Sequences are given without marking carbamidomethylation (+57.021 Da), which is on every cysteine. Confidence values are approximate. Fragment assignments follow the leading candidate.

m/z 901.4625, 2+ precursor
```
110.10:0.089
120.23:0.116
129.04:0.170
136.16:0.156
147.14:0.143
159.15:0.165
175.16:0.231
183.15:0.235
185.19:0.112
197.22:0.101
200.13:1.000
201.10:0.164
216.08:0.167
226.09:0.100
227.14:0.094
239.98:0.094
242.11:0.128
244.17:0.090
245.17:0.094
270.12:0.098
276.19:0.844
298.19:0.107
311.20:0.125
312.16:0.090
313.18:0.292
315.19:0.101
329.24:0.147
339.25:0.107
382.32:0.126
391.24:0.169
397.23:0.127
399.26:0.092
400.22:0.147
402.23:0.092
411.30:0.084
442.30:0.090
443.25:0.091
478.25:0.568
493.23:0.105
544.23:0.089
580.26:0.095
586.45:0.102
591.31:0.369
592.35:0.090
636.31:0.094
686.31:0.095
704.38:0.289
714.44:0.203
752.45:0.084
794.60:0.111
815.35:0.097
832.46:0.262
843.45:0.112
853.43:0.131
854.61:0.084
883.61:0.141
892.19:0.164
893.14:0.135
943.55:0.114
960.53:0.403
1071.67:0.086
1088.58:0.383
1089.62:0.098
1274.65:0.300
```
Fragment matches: 175.16 [y1 +R] | 276.19 [y2 +T] | 391.24 [y3 +D] | 478.25 [y4 +S] | 591.31 [y5 +L] | 704.38 [y6 +L] | 832.46 [y7 +Q] | 960.53 [y8 +Q] | 1088.58 [y9 +Q] | 1274.65 [y10 +W] | 200.13 [b2 +AQ] | 313.18 [b3 +L] | 400.22 [b4 +S] | 714.44 [b6 +QW] | 183.15 [b2-NH3] | 382.32 [b4-H2O] | 686.31 [a6 or y6-H2O] | 159.15 [imm(W)] | 592.35 [y5 isotope] | 1089.62 [y9 isotope]
Assignment: AQLSQWQQQLLSDTR
Conf.: 0.99
PTMs: none
Molecular formula: C77H124N24O26
Theoretical neutral mass: 1800.9119 Da
Precursor mass error: -0.8 ppm
Share of listed intensity explained: 56%
Order not fixed by the main ion series: A1-Q2

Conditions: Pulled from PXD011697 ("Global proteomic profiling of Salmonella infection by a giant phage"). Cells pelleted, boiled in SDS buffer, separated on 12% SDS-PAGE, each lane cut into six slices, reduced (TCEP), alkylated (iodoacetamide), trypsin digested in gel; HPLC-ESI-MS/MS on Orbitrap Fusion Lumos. Conditions of this sample: organism: Salmonella enterica serovar Typhimurium; material: cells; medium: M9CA medium with glucose. Protease used: trypsin. The instrument was Orbitrap Fusion Lumos. Low-resolution MS/MS; allow 0.5 m/z on fragment masses.